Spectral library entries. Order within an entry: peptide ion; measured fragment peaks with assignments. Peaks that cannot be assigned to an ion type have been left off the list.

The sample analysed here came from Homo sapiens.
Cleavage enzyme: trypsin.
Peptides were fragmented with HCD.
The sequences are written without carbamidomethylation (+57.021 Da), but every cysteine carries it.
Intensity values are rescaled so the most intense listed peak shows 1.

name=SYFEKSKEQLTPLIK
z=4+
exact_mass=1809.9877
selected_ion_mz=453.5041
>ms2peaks
102.055|0.024 (imm. E)
120.081|0.473 (imm. F)
129.102|0.351 (y_1-H2O)
130.086|0.165 (y_1-NH3)
136.076|0.354 (imm. Y)
147.113|0.223 (y_1)
183.149|0.199 (internal-PL-CO)
211.144|0.317 (internal-PL)
216.134|0.022 (internal-KS)
223.107|1.000 (a_2)
235.670|0.092 (y_4^2+)
242.186|0.036 (y_2-H2O)
249.123|0.121 (internal-FE-CO)
251.102|0.133 (b_2)
260.196|0.214 (y_2)
277.117|0.074 (internal-FE)
283.144|0.092 (internal-YF-CO)
294.181|0.015 (internal-LTP-H2O)
311.139|0.020 (internal-YF)
312.191|0.021 (internal-LTP)
324.227|0.057 (internal-PLI)
373.280|0.059 (y_3)
398.171|0.020 (b_3)
470.333|0.275 (y_4)
492.246|0.017 (internal-FEKS)
571.382|0.031 (y_5)
642.892|0.019 (y_11^2+)
684.459|0.015 (y_6)
Confidence: 99%